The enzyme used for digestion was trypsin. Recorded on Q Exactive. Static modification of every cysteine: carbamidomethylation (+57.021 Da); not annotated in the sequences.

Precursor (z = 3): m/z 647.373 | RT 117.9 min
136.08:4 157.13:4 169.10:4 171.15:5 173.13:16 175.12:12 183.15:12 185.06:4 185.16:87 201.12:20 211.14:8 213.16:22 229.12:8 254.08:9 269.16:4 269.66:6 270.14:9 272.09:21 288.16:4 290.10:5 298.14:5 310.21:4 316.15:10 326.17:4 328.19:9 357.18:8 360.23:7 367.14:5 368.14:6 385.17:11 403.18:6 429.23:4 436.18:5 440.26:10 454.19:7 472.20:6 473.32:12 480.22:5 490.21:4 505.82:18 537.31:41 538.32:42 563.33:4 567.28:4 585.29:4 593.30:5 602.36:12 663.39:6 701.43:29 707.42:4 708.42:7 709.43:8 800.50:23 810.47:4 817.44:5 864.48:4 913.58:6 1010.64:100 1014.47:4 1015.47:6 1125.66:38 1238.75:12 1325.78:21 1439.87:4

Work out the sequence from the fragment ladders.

The precursor at m/z 647.373, charge 3+, has a neutral mass of 1939.097 Da.

y ladder from the C-terminus, baseline water + proton = 19.018:
y1 175.12: +156.10 = R
y3 360.23: +185.11 = possibly G + K (order not shown)
y4 473.32: +113.09 = L/I
y5 602.36: +129.04 = E
y6 701.43: +99.07 = V
y7 800.50: +99.07 = V
y8 913.58: +113.08 = L/I
y9 1010.64: +97.06 = P
y10 1125.66: +115.02 = D
y11 1238.75: +113.09 = L/I
y12 1325.78: +87.03 = S
The last y ion falls 614.32 short of MH+, which corresponds to a stretch that the mass alone does not identify

b ions read from the N-terminal end; the starting point is a proton (1.007):
b2 213.16: +212.15 = possibly L/I + V (order not shown)
b3 328.19: +115.03 = D

b 328.19 plus y 1325.78 differs from the neutral mass plus two protons by 287.14 = possibly M + R, or T + W (order not shown)

Putting the steps together: [212.15]D[287.14]SLDPLVVEL[185.11]R. This is not a full sequence. Read L as L or I.

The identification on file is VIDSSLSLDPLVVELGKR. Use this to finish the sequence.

Gap 212.15 -> VI (212.152)
Gap 287.14 -> SSL (287.148)
Gap 185.11 -> GK (185.116)
Whole peptide: calculated 1939.099 Da, measured 1939.097.

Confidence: very high, 99%
Peak assignments: 175.12 = y1, 360.23 = y3, 473.32 = y4, 602.36 = y5, 701.43 = y6, 800.50 = y7, 913.58 = y8, 1010.64 = y9, 505.82 = y9++, 1125.66 = y10, 563.33 = y10++, 1238.75 = y11, 1325.78 = y12, 663.39 = y12++, 538.32 = y15+++, 864.48 = y16++, 213.16 = b2, 328.19 = b3, 185.16 = a2, 173.13 = internal SL-CO, 183.15 = internal PL-CO, 201.12 = internal SL, 211.14 = internal PL, 229.12 = internal ID, 270.14 = internal SSL-H2O, 272.09 = internal DSS-H2O, 288.16 = internal SSL, 290.10 = internal DSS, 298.14 = internal IDS-H2O, 310.21 = internal PLV, 316.15 = internal IDS, 326.17 = internal LDP, 403.18 = internal IDSS, 429.23 = internal LSLD